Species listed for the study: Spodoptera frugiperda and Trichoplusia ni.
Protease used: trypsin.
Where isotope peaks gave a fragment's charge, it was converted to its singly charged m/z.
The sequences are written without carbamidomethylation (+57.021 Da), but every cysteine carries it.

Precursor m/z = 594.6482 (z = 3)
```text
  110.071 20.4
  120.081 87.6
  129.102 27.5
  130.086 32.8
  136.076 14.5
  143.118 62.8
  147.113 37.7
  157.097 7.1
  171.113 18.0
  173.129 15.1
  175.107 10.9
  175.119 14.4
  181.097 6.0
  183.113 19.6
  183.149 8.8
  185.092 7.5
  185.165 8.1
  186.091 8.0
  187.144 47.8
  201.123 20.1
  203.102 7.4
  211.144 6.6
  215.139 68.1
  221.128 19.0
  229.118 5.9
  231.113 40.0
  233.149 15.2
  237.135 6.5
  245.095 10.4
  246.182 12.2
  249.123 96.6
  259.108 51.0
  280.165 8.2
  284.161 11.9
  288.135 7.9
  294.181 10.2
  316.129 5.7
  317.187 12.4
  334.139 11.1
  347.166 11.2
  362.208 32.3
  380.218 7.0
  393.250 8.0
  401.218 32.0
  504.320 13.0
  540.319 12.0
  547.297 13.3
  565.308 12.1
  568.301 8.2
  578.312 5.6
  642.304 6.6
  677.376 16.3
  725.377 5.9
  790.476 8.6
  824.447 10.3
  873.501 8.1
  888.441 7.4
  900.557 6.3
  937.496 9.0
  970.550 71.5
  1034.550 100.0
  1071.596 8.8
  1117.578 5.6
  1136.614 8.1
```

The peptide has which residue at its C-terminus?
Lysine (K)

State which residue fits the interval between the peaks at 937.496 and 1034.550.
It works out to 97.054, which fits proline (P) (residue mass 97.053).

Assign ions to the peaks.
Imm-H at 110.071 | Imm-F at 120.081 | y1-18 at 129.102 | y1-17 at 130.086 | y1 at 147.113 | y2 at 246.182 | a2 at 249.123 | b2-18 at 259.108 | b3-18 at 316.129 | b3 at 334.139 | y3 at 393.250 | y4 at 540.319 | y9^2 at 568.301 | int PM(ox)LHF at 642.304 | y5 at 677.376 | y7-64 at 873.501 | y7 at 937.496 | y8-64 at 970.550 | y8 at 1034.550 | y9-64 at 1071.596 | y9-18 at 1117.578

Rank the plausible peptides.
1) EFGIVTTPM(ox)LHFFVK | 0.99

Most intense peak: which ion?
m/z 1034.550 is due to y8, that is, the last 8 residues (PMLHFFVK), charge 1+.

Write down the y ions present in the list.
y1, y2, y3, y4, y5, y7, y8 and y9.

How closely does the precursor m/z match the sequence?
Theoretical m/z 594.6480; mass error +0.3 ppm.

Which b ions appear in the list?
b3.